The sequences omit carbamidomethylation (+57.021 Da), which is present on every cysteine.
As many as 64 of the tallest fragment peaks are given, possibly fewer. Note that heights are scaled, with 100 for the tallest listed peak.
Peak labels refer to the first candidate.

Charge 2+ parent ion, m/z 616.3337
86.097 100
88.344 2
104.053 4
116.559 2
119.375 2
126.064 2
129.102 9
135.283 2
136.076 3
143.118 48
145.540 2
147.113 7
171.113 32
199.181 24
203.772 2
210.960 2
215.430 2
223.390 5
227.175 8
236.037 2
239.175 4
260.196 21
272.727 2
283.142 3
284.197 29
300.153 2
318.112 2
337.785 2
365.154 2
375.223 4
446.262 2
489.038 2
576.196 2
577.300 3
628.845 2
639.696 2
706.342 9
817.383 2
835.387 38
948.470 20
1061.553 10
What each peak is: y1 (147.113); y2 (260.196); y3 (375.223); y4 (446.262); y5 (577.300); y6 (706.342); y7 (835.387); y8 (948.470); y9 (1061.553); b2 (171.113); b3 (284.197); y1-H2O (129.102); y7-H2O (817.383); a2 (143.118); internal IL-CO (199.181); internal IL (227.175); internal ADI (300.153); internal MAD (318.112); immonium L/I (86.097); immonium M (104.053)
Top hit: GILLEEMADIK
Posterior probability: 0.99
Competing matches: nothing close
Modified residues: none | Molecular formula: C54H94N12O18S | Calculated monoisotopic mass: 1230.6530 Da | Backbone bonds with an ion: 9 of 10 | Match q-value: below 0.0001 | Protein: Succinyl-CoA ligase (ADP-forming) beta subunit (sucC, A0A060HDX2) | Residues: 92-102 | Residues the ladder does not order: G1-I2

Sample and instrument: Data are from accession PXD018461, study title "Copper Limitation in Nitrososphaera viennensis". Sample origin: Nitrososphaera viennensis EN76. The sample: strain: EN76; material: cells; treatment: copper limitation (TETA chelator); time: 13 days; extract: TRIzol protein extract. Protease for the digest: trypsin. Run on Q Exactive Plus. Multiply charged fragments may be listed at their singly charged m/z, since the data were charge-deconvoluted.